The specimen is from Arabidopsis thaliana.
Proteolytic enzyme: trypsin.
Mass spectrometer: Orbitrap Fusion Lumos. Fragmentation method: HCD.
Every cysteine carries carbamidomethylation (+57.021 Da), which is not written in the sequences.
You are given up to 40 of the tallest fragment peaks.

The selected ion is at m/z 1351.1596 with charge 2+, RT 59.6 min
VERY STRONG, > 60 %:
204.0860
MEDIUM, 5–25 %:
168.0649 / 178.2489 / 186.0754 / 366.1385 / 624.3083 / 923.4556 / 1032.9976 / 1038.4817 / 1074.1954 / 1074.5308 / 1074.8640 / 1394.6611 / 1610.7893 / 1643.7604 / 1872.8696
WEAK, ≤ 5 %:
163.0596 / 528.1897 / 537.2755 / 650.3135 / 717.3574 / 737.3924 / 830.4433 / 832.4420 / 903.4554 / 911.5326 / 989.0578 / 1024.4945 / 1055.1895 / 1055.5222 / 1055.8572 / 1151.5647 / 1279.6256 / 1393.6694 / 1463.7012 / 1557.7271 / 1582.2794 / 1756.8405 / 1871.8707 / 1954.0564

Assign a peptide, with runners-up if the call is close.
{"LSQLQM(ox)LDLSYNQLDGEISSQFR": 0.99}

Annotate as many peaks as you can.
923.4556: y8+; 1038.4817: y9+; 1643.7604: y14+; 624.3083: y5+; 1872.8696: y16+ M+1; 1394.6611: y12+ M+1; 1393.6694: y12+; 1871.8707: y16+; 737.3924: y6+; 1151.5647: y10+; 717.3574: b6+; 1756.8405: y15+; 830.4433: b7+; 537.2755: y4+; 1279.6256: y11+

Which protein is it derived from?
MDIS1-interacting receptor like kinase 2 (MIK2, Q8VZG8), residues 597 to 619; it is shared, with other genes numbering 4.

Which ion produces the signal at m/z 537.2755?
The ion observed at m/z 537.2755 is y4+. It represents the last 4 residues (SQFR), charge 1+.

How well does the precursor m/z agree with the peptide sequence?
With a calculated m/z of 1351.1605, the error comes to -0.7 ppm.

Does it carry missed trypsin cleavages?
It has none.